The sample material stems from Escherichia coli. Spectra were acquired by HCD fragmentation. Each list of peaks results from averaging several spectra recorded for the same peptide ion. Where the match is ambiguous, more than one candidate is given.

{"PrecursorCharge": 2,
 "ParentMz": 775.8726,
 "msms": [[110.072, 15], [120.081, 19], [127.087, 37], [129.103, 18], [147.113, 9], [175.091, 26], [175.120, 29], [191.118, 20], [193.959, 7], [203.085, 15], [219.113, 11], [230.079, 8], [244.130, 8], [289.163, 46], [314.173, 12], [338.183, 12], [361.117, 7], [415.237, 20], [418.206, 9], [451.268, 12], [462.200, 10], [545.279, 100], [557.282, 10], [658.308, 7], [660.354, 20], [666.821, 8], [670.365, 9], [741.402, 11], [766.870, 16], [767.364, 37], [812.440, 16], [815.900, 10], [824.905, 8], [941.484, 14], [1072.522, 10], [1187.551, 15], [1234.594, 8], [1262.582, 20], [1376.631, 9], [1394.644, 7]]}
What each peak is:
| m/z | ion |
|---|---|
| 175.120 | y1 +R |
| 289.163 | y2 +N |
| 418.206 | y3 +E |
| 415.237 | y7(2+) |
| 545.279 | y9(2+) +ME |
| 666.821 | y11(2+) +QD |
| 219.113 | b2 +AF |
| 462.200 | b4 +QD |
| 1262.582 | b11 |
| 1376.631 | b12 +N |
| 557.282 | y4-17 |
| 670.365 | y5-17 |
| 741.402 | y6-17 |
| 812.440 | y7-17 |
| 941.484 | y8-17 |
| 1072.522 | y9-17 |
| 1187.551 | y10-17 |
| 658.308 | y11-17(2+) |
| 191.118 | a2 |
| 1234.594 | a11 |
| 766.870 | precursor-18(2+) |
| 767.364 | precursor-17(2+) |
| 120.081 | F immonium |
Match: AFQDMEAALRENR
P(correct): 99%
Cleavages seen: 6 of 12; Species: Escherichia coli; Residues whose order the peaks leave open: A1-F2, Q3-D4, M5-E6, A7-R10